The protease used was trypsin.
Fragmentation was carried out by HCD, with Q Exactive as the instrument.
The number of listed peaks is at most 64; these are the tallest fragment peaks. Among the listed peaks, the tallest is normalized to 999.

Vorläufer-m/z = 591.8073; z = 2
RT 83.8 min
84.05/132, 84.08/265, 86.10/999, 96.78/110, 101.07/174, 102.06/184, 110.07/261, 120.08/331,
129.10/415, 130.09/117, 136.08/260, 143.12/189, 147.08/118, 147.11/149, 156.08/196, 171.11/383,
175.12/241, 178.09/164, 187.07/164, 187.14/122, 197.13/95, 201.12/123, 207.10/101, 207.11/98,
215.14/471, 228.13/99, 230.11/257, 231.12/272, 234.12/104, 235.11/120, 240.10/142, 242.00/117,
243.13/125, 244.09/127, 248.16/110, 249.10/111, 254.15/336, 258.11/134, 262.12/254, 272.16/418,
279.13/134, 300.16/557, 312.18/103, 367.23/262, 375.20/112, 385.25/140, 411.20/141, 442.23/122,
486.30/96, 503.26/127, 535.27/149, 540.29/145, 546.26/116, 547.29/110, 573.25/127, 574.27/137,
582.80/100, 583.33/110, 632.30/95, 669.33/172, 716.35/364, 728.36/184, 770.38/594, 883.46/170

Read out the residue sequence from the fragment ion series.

Precursor m/z 591.8073 at 2+ works out to 1181.600 Da neutral mass.

y-ion ladder, read starting at the C-terminus, from H2O plus a proton (19.018):
y1 156.08: +137.06 = H
y2 312.18: +156.10 = R
y4 540.29: +228.11 = perhaps D + L/I, or E + V, or M + P (order unknown)
y5 669.33: +129.04 = E
y6 770.38: +101.05 = T
y7 883.46: +113.08 = L/I
Delta mass, final y ion to intact peptide (MH+): 299.15 = perhaps L/I + W (order unknown)

b series, read from the N-terminus, beginning at a proton (1.007):
b2 171.11: +170.10 = perhaps A + V, or G + L/I (order unknown)
b3 300.16: +129.05 = E

What the steps support is {170.10}ELTE{228.11}RH; they leave the rest open. Any L could be I.

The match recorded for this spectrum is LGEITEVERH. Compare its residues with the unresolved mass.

Gap 170.10 -> LG (170.106)
Gap 228.11 -> VE (228.111)
Whole peptide: calculated 1181.604 Da, measured 1181.600.

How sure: 0.99
Fragment assignments: 84.05 = E-H2O immonium, 86.10 = L/I immonium, 102.06 = E immonium, 110.07 = H immonium, 143.12 = a2, 156.08 = y1, 171.11 = b2, 272.16 = a3, 300.16 = b3, 312.18 = y2, 442.23 = y7 2+, 535.27 = y9 2+, 540.29 = y4, 582.80 = precursor-H2O 2+, 669.33 = y5, 770.38 = y6, 883.46 = y7